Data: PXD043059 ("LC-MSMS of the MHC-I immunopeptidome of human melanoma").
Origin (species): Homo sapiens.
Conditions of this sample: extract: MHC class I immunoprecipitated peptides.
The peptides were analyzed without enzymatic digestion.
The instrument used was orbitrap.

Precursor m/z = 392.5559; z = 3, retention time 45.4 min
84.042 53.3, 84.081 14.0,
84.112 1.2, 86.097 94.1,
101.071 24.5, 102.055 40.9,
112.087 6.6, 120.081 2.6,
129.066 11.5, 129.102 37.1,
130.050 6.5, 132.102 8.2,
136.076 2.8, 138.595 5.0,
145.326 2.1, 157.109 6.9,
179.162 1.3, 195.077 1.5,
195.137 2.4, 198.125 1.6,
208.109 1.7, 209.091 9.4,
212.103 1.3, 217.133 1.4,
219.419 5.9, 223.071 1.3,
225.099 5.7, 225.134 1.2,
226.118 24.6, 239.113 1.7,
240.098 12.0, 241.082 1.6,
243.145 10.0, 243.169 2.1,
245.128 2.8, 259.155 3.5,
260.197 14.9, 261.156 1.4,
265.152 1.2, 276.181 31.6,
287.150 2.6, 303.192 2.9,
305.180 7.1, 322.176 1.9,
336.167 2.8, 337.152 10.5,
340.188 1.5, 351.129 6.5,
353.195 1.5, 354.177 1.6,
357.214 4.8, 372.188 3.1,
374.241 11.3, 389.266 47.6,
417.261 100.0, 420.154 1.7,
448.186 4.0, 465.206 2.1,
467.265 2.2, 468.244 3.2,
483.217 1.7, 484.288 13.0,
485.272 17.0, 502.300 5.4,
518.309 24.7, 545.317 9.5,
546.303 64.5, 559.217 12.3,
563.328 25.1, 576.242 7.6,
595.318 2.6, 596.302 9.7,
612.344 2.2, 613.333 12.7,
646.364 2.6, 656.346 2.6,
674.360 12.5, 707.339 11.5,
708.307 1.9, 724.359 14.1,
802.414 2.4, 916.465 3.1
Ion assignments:
  132.102 y1 +I
  260.197 y2 +K
  374.241 y3 +N
  502.300 y4 +Q
  417.261 b3 +RFL
  546.303 b4 +E
  674.360 b5 +Q
  802.414 b6 +Q
  916.465 b7 +N
  243.169 y2-NH3
  357.214 y3-NH3
  484.288 y4-H2O
  485.272 y4-NH3
  613.333 y5-NH3
  287.150 b2-NH3
  656.346 b5-H2O
  276.181 a2
  389.266 a3
  518.309 a4
  646.364 a5
  243.145 NK internal
  84.081 immonium K-NH3
  86.097 immonium L/I
  101.071 immonium Q
  102.055 immonium E
  112.087 immonium R-NH3
  120.081 immonium F
Peptide: RFLEQQNKI (leaning, 70%); or RFLEQQNKL (doubtful, 30%)
Leucine and isoleucine cannot be told apart here.
Precursor neutral mass: 1174.646 Da